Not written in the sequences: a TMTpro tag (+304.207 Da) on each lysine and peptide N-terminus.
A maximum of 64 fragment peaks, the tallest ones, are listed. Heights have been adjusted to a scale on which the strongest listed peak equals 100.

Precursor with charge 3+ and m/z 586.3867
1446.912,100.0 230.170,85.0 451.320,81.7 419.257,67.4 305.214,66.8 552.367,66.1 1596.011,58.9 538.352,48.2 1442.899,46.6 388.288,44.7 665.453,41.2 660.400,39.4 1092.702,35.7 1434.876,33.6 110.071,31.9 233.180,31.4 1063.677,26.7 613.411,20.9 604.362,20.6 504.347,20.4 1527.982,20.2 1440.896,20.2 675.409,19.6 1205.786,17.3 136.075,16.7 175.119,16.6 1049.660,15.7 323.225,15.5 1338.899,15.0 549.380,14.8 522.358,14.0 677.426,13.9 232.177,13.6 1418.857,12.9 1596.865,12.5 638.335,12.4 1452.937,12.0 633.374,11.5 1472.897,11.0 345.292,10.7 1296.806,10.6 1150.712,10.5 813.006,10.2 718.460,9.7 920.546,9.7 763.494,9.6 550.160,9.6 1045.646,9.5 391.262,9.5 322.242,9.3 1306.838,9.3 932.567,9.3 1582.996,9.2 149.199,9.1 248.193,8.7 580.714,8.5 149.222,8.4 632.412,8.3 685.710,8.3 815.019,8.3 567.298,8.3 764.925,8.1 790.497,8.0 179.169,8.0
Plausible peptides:
* NIQKITK (99%)
Chemical formula: C61[13C]21H144N14[15N]6O20
Calculated mass: 1756.1392 Da
Error: -0.6 ppm
Intensity explained: 35%
Cleavages seen: 6 of 6
Protein's organism: Mus musculus
Measured neutral mass: 1756.138 Da
Order taken from the database: none
Peak assignments: 451.320 y1, 419.257 b1, 305.214 cleaved tag, 552.367 y2, 665.453 y3, 660.400 b3, 1092.702 b4, 613.411 y5^2+, 504.347 a2, 1205.786 b5, 1338.899 y6, 549.380 y4^2+, 391.262 a1, 1306.838 b6, 580.714 precursor-NH3^3+

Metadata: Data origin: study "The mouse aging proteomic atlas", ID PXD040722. Source organism: Mus musculus. Experimental condition: strain: C57BL/6J; genotype: wild type; mixed in run: ages 6, 15, 24 and 30 months. Peptides were generated by digestion with trypsin. The instrument in this experiment was Orbitrap Fusion Lumos.